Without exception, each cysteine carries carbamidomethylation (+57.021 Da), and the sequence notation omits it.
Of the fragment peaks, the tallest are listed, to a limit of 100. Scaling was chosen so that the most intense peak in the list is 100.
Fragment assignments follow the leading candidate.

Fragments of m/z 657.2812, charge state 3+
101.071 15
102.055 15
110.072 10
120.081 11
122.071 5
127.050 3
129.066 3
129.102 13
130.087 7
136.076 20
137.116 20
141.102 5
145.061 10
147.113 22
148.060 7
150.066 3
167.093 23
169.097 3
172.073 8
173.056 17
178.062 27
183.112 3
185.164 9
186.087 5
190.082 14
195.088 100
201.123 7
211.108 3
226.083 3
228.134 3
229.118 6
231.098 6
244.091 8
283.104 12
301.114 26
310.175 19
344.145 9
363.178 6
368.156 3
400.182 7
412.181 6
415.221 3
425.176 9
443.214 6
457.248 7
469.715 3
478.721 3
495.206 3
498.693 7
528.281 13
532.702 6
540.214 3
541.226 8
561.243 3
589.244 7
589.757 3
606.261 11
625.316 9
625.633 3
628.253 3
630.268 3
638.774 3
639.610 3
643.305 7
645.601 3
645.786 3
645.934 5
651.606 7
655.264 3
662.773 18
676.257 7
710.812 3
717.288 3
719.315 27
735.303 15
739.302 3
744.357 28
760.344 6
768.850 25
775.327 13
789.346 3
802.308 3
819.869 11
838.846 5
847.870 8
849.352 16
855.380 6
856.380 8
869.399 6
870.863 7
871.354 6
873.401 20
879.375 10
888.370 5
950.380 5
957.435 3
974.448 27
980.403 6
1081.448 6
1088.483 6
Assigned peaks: int. AG-CO at 101.071; imm(E) at 102.055; imm(H) at 110.072; imm(F) at 120.081; int. AG at 129.066; y1-H2O at 129.102; y1-NH3 at 130.087; imm(Y) at 136.076; int. PA-CO at 141.102; y1 at 147.113; a2 at 167.093; int. PA at 169.097; int. AGG at 186.087; b2 at 195.088; int. EN-H2O at 226.083; int. TE at 231.098; int. EN at 244.091; y2 at 310.175; b4 at 363.178; b8^2 at 368.156; int. PAGGE at 412.181; b9^2 at 425.176; y3 at 457.248; y8-H2O^2 at 478.721; b10^2 at 498.693; y4 at 528.281; b11-H2O^2 at 540.214; int. PAGGEE at 541.226; y9^2 at 561.243; b7 at 606.261; y5 at 643.305; prec-NH3^3 at 651.606; b13-H2O^2 at 655.264; b8-H2O at 717.288; b8 at 735.303; y6 at 744.357; b9 at 849.352; y7-H2O at 855.380; y7-NH3 at 856.380; y7 at 873.401; y16-H2O^2 at 879.375; y16^2 at 888.370; y8-NH3 at 957.435; y8 at 974.448
Interpretation: GHPAGGEENM(+15.99)TETDAFYK (99%)
Modified residues: oxidation on M10
Monoisotopic mass: 1968.8160 Da
Precursor mass error: +2.9 ppm
Share of listed intensity explained: 55%
Backbone bonds with an ion: 13 of 17
Source protein: Caspase-6 (CASP6, P55212)
Residues: 10-27
Protein's organism: Homo sapiens
Precursor neutral mass: 1968.822 Da

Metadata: Derived from Homo sapiens. The proteins underwent trypsin digestion. Peptide fragmentation: HCD.